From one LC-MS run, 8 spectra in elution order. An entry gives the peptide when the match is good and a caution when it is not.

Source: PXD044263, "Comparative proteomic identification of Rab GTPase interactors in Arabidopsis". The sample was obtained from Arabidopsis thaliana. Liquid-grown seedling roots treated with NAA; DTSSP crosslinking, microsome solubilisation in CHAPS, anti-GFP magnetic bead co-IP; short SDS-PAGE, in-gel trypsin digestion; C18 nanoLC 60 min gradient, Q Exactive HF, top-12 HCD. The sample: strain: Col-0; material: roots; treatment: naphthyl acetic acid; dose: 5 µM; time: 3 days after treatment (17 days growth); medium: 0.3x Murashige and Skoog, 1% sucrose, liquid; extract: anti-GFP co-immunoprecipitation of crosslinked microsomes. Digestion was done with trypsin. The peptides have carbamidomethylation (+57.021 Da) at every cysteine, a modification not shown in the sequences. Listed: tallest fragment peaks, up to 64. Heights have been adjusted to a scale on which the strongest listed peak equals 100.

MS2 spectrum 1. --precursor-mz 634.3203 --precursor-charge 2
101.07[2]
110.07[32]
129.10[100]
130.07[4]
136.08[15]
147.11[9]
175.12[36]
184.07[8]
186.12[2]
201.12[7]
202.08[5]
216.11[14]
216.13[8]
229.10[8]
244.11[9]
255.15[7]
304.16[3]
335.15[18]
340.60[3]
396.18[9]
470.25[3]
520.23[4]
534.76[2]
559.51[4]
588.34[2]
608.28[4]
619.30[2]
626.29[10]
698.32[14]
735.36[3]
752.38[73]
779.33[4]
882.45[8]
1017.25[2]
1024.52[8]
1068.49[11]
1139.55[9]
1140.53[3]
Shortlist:
* KAADALHQEER (almost certain, 99%)
Matched intensity: 25%
From protein: LIMR family protein At5g01460 (At5g01460, Q9M028)
Species: Arabidopsis thaliana
Explained peaks: y1+ (175.12), H immonium (110.07), y5+ (698.32), y9+ (1068.49), y10+ (1139.55), y7+ (882.45), y2+ (304.16), y9++ (534.76), Q immonium (101.07)

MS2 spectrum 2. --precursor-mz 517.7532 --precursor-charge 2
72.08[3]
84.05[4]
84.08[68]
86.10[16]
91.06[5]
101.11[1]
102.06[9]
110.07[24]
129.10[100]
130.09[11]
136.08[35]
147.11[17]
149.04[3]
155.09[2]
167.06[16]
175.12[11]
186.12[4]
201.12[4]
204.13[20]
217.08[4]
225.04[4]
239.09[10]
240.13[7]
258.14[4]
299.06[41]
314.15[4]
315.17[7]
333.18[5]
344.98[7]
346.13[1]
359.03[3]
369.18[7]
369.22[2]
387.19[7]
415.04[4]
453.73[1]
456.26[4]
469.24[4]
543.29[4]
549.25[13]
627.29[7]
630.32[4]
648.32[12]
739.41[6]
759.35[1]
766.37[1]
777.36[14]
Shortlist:
* (+42.01)-SKEVSEEGK (almost certain, 99%)
Matched intensity: 58%
From protein: Aquaporin PIP2-7 (PIP2-7, P93004)
Species: Arabidopsis thaliana
Explained peaks: y1-H2O+ (129.10), K-NH3 immonium (84.08), y2+ (204.13), y1+ (147.11), y7+ (777.36), y5+ (549.25), y6+ (648.32), y1-NH3+ (130.09), a1+ (102.06), y3-H2O+ (315.17), b3-H2O+ (369.18), b2-H2O+ (240.13), b3+ (387.19), y3+ (333.18), y2-H2O+ (186.12), b2+ (258.14), E-H2O immonium (84.05), V immonium (72.08), internal-SEE (346.13), y7-H2O+ (759.35), K immonium (101.11)

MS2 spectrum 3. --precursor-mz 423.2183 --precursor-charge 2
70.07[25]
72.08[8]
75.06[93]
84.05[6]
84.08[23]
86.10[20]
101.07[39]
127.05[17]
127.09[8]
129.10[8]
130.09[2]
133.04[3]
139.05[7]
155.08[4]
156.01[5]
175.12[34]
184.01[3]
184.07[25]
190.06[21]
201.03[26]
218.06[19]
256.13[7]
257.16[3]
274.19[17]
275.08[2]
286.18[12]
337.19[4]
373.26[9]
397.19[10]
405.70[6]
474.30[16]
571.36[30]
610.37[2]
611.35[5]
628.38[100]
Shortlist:
* GCGPTVVR (almost certain, 99%)
Matched intensity: 53%
Explained peaks: y6+ (628.38), y1+ (175.12), y5+ (571.36), P immonium (70.07), a2+ (190.06), b2+ (218.06), y2+ (274.19), y4+ (474.30), y5++ (286.18), y3+ (373.26), V immonium (72.08), internal-GP-CO (127.09), internal-GPT (256.13), y6-NH3+ (611.35), internal-GP (155.08), y2-NH3+ (257.16), C(cam) immonium (133.04), y6-H2O+ (610.37), b3+ (275.08)

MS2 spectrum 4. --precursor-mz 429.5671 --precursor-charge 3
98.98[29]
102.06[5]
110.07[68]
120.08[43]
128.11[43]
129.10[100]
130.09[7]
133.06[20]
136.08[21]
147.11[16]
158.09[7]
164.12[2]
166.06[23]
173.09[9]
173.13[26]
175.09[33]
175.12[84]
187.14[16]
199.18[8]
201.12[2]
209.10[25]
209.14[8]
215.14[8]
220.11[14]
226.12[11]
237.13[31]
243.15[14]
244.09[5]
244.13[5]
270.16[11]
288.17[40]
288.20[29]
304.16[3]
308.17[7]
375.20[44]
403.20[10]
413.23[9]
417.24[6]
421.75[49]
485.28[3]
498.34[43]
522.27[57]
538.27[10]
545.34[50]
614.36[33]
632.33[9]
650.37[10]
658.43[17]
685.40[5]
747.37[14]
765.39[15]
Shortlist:
* VHATIDKFAER (almost certain, 99%)
Matched intensity: 34%
Explained peaks: y1+ (175.12), H immonium (110.07), y4+ (522.27), y3+ (375.20), F immonium (120.08), b2+ (237.13), y6+ (765.39), y6-H2O+ (747.37), y5+ (650.37), a2+ (209.14), b3+ (308.17), y1-NH3+ (158.09), E immonium (102.06), y2+ (304.16)

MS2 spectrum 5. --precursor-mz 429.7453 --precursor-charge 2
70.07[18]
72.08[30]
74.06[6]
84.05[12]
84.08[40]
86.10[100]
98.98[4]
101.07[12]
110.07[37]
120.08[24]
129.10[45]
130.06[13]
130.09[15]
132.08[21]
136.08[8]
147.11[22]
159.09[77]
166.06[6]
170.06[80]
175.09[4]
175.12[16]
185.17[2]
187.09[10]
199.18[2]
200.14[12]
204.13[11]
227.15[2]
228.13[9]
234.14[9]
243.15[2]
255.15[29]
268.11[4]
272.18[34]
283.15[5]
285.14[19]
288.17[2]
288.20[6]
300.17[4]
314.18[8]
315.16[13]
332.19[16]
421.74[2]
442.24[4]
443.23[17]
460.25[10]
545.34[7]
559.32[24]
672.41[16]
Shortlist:
* WLVQQGK (almost certain, 99%)
Matched intensity: 59%
Explained peaks: L/I immonium (86.10), W immonium (159.09), y1-H2O+ (129.10), K-NH3 immonium (84.08), a2+ (272.18), V immonium (72.08), y5+ (559.32), y1+ (147.11), y4-NH3+ (443.23), y3+ (332.19), y6+ (672.41), y1-NH3+ (130.09), y3-NH3+ (315.16), Q immonium (101.07), Q-NH3 immonium (84.05), y2+ (204.13), y4+ (460.25), internal-VQ (228.13), y3-H2O+ (314.18), b2+ (300.17)

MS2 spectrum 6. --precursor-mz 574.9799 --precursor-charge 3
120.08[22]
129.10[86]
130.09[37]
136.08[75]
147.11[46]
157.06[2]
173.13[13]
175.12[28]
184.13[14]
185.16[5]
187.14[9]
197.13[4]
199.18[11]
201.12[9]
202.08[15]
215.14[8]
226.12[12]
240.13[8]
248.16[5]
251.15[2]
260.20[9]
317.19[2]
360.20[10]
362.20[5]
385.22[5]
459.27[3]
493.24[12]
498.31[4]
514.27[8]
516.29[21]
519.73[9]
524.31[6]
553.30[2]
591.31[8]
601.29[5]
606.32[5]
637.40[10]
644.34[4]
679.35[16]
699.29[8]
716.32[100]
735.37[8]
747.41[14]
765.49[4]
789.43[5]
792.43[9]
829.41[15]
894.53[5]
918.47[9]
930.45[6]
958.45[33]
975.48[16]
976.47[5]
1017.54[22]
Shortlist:
* RVEESDIEKLTYLK (almost certain, 99%)
Matched intensity: 63%
Explained peaks: b6+ (716.32), y1-H2O+ (129.10), Y immonium (136.08), y1+ (147.11), y1-NH3+ (130.09), b8+ (958.45), b2-NH3++ (120.08), b7+ (829.41), y5+ (637.40), internal-LT-CO (187.14), y2+ (260.20), b4+ (514.27), internal-LT (215.14), b10-H2O++ (591.31), b6-NH3+ (699.29), a8+ (930.45), y4+ (524.31), b3+ (385.22), y7+ (894.53), b5+ (601.29), y6+ (765.49), internal-LT-H2O (197.13), y9-NH3++ (553.30)
Further peaks fit a co-eluting peptide: QTLLDHPQLYGVGQR (3+, m/z 575.64): y1+ (175.12), y4+ (459.27), y5+ (516.29), y6+ (679.35), y7+ (792.43)

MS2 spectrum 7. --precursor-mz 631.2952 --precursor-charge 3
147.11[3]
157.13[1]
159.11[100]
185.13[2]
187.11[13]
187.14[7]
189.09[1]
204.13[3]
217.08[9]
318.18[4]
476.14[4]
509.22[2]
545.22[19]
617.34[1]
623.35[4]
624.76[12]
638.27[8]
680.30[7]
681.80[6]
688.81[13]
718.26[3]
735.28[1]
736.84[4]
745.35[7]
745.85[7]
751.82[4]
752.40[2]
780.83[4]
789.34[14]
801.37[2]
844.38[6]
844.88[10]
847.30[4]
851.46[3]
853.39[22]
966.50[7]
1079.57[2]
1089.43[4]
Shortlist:
* SVQESLQNGAPLSDDM(+15.99)GK (about even, 60%)
Explained peaks: a2+ (159.11), y16++ (853.39), b2+ (187.11), y16-NH3++ (844.88), internal-ES (217.08), y16-H2O++ (844.38), y15-NH3++ (780.83), y1+ (147.11), y2+ (204.13), internal-ES-CO (189.09)

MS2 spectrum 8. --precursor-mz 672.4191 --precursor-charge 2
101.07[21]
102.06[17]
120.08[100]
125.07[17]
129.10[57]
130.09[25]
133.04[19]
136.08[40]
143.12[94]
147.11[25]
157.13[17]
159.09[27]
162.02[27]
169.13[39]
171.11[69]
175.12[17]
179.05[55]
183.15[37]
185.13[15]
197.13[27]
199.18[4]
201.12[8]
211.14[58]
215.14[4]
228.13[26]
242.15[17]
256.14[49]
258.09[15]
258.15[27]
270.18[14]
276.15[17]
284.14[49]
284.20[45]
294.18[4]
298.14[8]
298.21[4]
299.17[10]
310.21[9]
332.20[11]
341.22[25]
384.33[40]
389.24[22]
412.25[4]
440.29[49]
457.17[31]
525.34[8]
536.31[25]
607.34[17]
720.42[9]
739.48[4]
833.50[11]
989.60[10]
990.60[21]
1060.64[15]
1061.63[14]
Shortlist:
* GIIAGVILAFLEK (almost certain, 99%)
Matched intensity: 48%
Explained peaks: F immonium (120.08), a2+ (143.12), b2+ (171.11), y1-H2O+ (129.10), b3+ (284.20), y2-H2O+ (258.15), internal-AGV (228.13), y4+ (536.31), y1+ (147.11), internal-IAGV (341.22), y1-NH3+ (130.09), y3+ (389.24), internal-IAG (242.15), E immonium (102.06), y2+ (276.15), y5+ (607.34), y10+ (1060.64), internal-GVI (270.18), internal-LAF (332.20), y7+ (833.50), y9+ (989.60), y6+ (720.42), internal-IIA (298.21), b5+ (412.25)